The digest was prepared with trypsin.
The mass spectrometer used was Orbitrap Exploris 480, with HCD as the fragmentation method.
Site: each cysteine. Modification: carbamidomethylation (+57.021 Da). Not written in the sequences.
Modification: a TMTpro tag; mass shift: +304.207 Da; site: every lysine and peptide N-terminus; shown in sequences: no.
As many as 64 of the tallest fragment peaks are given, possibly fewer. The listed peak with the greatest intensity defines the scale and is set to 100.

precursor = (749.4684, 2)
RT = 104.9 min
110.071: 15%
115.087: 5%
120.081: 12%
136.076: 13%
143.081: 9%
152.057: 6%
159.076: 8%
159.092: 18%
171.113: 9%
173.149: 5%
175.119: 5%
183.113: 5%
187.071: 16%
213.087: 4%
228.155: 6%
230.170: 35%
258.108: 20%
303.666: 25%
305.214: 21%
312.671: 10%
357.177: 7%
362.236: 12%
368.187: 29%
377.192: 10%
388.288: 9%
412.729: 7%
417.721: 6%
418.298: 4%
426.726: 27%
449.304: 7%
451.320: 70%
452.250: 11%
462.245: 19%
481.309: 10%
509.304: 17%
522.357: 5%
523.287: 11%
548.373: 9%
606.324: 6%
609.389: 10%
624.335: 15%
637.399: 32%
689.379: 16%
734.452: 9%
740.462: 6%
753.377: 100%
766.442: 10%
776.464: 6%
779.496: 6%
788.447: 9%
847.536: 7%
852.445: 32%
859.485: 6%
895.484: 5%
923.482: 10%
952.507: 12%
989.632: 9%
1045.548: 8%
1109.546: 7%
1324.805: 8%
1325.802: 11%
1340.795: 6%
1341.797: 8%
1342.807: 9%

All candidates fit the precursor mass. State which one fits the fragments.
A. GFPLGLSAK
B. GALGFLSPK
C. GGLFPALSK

Option A, GFPLGLSAK. Matching the b and y ions to the spectrum gives 8 for A, 3 for B and 3 for C.

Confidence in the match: 0.99
What each peak is:
451.32  y(1)
522.36  y(2)
609.39  y(3)
779.50  y(5)
989.63  y(7)
362.24  b(1)
509.30  b(2)
776.46  b(5)
481.31  a(2)
740.46  parent-H2O 2+
120.08  immonium F
305.21  cleaved tag
Looks chimeric with: M[Oxidation]ATEVAADALGEEWK, 3+, precursor 749.06. Ions: b(2) 523.29, b(3) 624.34, y(2) 637.40, b(4) 753.38, y(3) 766.44, b(5) 852.45, y(4) 895.48, b(6) 923.48, y(5) 952.51, b(8) 1109.55